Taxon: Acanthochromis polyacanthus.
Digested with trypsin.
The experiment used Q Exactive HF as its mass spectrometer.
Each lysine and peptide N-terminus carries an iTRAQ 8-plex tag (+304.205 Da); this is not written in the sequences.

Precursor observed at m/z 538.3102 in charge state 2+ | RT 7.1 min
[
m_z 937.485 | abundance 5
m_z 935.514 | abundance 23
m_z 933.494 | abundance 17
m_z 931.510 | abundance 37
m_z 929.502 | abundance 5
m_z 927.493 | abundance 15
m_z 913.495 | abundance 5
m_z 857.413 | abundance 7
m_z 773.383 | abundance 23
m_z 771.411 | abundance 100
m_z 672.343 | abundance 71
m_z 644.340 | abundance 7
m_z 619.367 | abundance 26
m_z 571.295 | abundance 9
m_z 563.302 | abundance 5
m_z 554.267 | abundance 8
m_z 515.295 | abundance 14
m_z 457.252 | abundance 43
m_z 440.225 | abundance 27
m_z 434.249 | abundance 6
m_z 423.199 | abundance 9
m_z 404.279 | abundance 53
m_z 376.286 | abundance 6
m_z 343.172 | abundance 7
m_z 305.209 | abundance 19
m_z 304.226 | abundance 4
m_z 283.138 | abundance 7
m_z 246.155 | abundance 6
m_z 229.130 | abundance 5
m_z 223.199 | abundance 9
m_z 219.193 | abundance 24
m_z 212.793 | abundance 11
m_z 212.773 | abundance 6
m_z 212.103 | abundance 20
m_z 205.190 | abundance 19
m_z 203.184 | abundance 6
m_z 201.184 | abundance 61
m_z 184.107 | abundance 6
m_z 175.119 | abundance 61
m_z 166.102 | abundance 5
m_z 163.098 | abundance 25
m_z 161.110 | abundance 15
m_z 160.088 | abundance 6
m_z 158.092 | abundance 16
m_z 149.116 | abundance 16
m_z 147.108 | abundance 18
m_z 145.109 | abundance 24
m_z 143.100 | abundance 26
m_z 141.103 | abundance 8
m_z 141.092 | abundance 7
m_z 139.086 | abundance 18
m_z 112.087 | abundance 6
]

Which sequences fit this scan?
VTNPNAR
How sure: confident

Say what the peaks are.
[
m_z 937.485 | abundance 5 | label none
m_z 935.514 | abundance 23 | label none
m_z 933.494 | abundance 17 | label none
m_z 931.510 | abundance 37 | label none
m_z 929.502 | abundance 5 | label none
m_z 927.493 | abundance 15 | label none
m_z 913.495 | abundance 5 | label none
m_z 857.413 | abundance 7 | label none
m_z 773.383 | abundance 23 | label none
m_z 771.411 | abundance 100 | label none
m_z 672.343 | abundance 71 | label y6
m_z 644.340 | abundance 7 | label none
m_z 619.367 | abundance 26 | label b3
m_z 571.295 | abundance 9 | label y5
m_z 563.302 | abundance 5 | label none
m_z 554.267 | abundance 8 | label y5-NH3
m_z 515.295 | abundance 14 | label none
m_z 457.252 | abundance 43 | label y4
m_z 440.225 | abundance 27 | label y4-NH3
m_z 434.249 | abundance 6 | label none
m_z 423.199 | abundance 9 | label none
m_z 404.279 | abundance 53 | label b1
m_z 376.286 | abundance 6 | label a1
m_z 343.172 | abundance 7 | label y3-NH3
m_z 305.209 | abundance 19 | label none
m_z 304.226 | abundance 4 | label none
m_z 283.138 | abundance 7 | label int(PNA)
m_z 246.155 | abundance 6 | label y2
m_z 229.130 | abundance 5 | label y4 2+
m_z 223.199 | abundance 9 | label none
m_z 219.193 | abundance 24 | label none
m_z 212.793 | abundance 11 | label none
m_z 212.773 | abundance 6 | label none
m_z 212.103 | abundance 20 | label none
m_z 205.190 | abundance 19 | label none
m_z 203.184 | abundance 6 | label none
m_z 201.184 | abundance 61 | label none
m_z 184.107 | abundance 6 | label none
m_z 175.119 | abundance 61 | label y1
m_z 166.102 | abundance 5 | label none
m_z 163.098 | abundance 25 | label none
m_z 161.110 | abundance 15 | label none
m_z 160.088 | abundance 6 | label none
m_z 158.092 | abundance 16 | label y1-NH3
m_z 149.116 | abundance 16 | label none
m_z 147.108 | abundance 18 | label none
m_z 145.109 | abundance 24 | label none
m_z 143.100 | abundance 26 | label none
m_z 141.103 | abundance 8 | label none
m_z 141.092 | abundance 7 | label none
m_z 139.086 | abundance 18 | label none
m_z 112.087 | abundance 6 | label imm R-NH3
]

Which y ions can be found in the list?
y1, y2, y4, y5 and y6.